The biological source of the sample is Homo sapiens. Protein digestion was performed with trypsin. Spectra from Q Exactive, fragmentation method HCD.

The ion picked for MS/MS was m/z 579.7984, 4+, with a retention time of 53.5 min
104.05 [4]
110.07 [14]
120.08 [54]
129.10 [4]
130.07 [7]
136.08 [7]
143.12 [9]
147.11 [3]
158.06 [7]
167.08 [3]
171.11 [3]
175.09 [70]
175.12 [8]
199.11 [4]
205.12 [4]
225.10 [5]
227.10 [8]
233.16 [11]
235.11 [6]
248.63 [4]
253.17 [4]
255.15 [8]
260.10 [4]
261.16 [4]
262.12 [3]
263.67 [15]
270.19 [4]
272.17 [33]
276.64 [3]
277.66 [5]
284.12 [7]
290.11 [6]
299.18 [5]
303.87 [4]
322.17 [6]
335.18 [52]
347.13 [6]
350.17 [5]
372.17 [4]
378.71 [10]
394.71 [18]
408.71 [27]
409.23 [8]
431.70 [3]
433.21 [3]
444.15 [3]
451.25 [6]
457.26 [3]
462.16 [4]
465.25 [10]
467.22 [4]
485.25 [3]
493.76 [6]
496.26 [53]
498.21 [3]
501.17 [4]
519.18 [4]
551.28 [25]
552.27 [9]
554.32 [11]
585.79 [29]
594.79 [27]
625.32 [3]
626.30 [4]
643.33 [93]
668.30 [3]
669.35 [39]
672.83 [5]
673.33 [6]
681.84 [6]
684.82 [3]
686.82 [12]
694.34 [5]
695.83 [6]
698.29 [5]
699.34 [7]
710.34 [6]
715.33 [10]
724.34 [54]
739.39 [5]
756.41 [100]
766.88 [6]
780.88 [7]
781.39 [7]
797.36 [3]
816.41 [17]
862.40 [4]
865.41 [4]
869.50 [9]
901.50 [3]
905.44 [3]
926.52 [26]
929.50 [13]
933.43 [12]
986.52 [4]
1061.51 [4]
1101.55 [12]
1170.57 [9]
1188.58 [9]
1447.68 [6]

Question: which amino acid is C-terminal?
That is arginine (R).

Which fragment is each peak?
Imm-H at 110.07, Imm-F at 120.08, int. LG-CO at 143.12, int. LG at 171.11, y1+ at 175.12, y3++ at 205.12, int. SH at 225.10, int. FL-CO at 233.16, int. FS at 235.11, y4++ at 248.63, b2-NH3+ at 253.17, y2-NH3+ at 255.15, int. W(ox)G at 260.10, int. FL at 261.16, int. SW(ox)-CO at 262.12, b2+ at 270.19, y2+ at 272.17, b4++ at 277.66, int. SW(ox) at 290.11, y5++ at 322.17, b5++ at 335.18, int. SW(ox)G at 347.13, int. FSH at 372.17, y6++ at 378.71, b6++ at 408.71, y3+ at 409.23, int. DFLG at 433.21, int. GDSW(ox) at 462.16, b7++ at 465.25, b8-NH3++ at 485.25, b8++ at 493.76, y4+ at 496.26, b9++ at 551.28, b4+ at 554.32, b10-H2O++ at 585.79, b10++ at 594.79, y5-H2O+ at 625.32, y5-NH3+ at 626.30, y5+ at 643.33, b5+ at 669.35, b11-H2O++ at 686.82, y12++ at 694.34, b11++ at 695.83, b12-H2O++ at 715.33, b12++ at 724.34, y6-NH3+ at 739.39, y6+ at 756.41, b13++ at 780.88, b13++ iso1 at 781.39, b6+ at 816.41, y7+ at 869.50, a7+ at 901.50, y8+ at 926.52, b7+ at 929.50, b8+ at 986.52, b9+ at 1101.55, b10-H2O+ at 1170.57, b10+ at 1188.58, b12+ at 1447.68

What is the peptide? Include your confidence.
IRFHDFLGDSW(ox)GILFSHPR - 90%

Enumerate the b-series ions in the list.
b2, b4, b5, b6, b7, b8, b9, b10, b11, b12 and b13.

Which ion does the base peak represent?
The peak at m/z 756.41 is assigned to y6+, which represents the last 6 residues (LFSHPR), charge 1+.

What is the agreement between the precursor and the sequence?
theoretical_mz=579.7973; error=+2.0 ppm.

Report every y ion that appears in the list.
y1, y2, y3, y4, y5, y6, y7, y8 and y12.